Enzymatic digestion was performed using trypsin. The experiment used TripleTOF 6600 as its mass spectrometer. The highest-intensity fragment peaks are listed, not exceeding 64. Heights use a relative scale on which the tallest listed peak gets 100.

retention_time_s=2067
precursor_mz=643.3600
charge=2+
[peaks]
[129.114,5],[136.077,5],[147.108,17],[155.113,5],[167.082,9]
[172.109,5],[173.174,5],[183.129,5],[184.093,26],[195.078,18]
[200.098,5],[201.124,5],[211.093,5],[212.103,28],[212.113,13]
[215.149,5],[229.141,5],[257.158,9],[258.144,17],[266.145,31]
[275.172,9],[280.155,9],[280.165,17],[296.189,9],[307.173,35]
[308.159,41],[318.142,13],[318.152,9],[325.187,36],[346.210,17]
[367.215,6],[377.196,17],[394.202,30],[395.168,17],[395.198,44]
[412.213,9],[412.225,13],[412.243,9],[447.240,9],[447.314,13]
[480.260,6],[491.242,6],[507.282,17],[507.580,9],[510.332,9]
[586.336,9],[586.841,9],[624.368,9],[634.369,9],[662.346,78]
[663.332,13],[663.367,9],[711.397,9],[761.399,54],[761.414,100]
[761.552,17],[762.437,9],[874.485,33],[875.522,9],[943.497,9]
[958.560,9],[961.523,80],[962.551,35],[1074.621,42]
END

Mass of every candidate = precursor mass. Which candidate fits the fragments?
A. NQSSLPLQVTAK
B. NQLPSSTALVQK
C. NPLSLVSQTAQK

Final answer: C, NPLSLVSQTAQK. Matched b and y ions stand at 2 for A, 3 for B and 15 for C.

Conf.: 0.99
Annotation: y(1) = 147.108, b(2)-NH3 = 195.078, int LS = 201.124, b(2) = 212.103, y(2)-H2O = 257.158, y(2)-NH3 = 258.144, y(2) = 275.172, b(3)-H2O = 307.173, b(3)-NH3 = 308.159, b(3) = 325.187, y(3) = 346.210, b(4)-H2O = 394.202, b(4)-NH3 = 395.198, b(4) = 412.225, y(4) = 447.240, b(5)-H2O = 507.282, int PLSLV = 510.332, y(11)^2+ = 586.336, y(11)^2+ iso1 = 586.841, b(6) = 624.368, parent-H2O^2+ = 634.369, y(6) = 662.346, b(7) = 711.397, y(7) = 761.414, y(8) = 874.485, y(9)-H2O = 943.497, y(9) = 961.523, y(10) = 1074.621